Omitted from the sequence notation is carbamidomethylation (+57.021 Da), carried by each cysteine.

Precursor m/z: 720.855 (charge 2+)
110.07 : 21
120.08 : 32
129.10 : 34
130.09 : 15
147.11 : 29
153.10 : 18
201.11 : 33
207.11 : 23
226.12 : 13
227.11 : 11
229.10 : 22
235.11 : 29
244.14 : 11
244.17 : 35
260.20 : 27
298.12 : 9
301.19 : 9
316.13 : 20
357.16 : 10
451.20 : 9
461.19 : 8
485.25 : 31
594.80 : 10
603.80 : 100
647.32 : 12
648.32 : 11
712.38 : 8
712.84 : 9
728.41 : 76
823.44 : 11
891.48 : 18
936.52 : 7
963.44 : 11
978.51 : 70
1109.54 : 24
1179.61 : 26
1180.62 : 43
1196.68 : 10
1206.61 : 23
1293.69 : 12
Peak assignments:
m/z 147.11: y1
m/z 244.17: y2
m/z 728.41: y6
m/z 891.48: y7
m/z 978.51: y8
m/z 1109.54: y9
m/z 1206.61: y10
m/z 603.80: y10++
m/z 647.32: y11++
m/z 235.11: b2
m/z 129.10: y1-H2O
m/z 130.09: y1-NH3
m/z 594.80: y10-H2O++
m/z 207.11: a2
m/z 201.11: int. PM-CO
m/z 226.12: int. PQ
m/z 229.10: int. PM
m/z 298.12: int. SPM-H2O
m/z 316.13: int. SPM
m/z 357.16: int. PQM
m/z 485.25: int. PQMK
m/z 120.08: imm. F
Proposed peptide: FSPMSYPQMKPK (99%)
Elemental formula: C66H101N15O17S2
Calculated mass: 1439.6941 Da
Intensity explained: 72%
Protein: Zinc finger protein 462 (ZNF462, Q96JM2)
Taxon: Homo sapiens
Neutral mass: 1439.695 Da
Residues the ladder does not order: P7-K10

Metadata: The sample originates from Homo sapiens. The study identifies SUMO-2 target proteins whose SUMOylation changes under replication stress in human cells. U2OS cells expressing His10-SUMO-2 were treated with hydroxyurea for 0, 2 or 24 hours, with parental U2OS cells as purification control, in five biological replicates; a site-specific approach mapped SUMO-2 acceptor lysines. Sample details: strain: U2OS; treatment: untreated; time: 0 h; extract: His10-SUMO-2 conjugate purification (denaturing). Protease: trypsin. For these spectra the fragmentation method was HCD.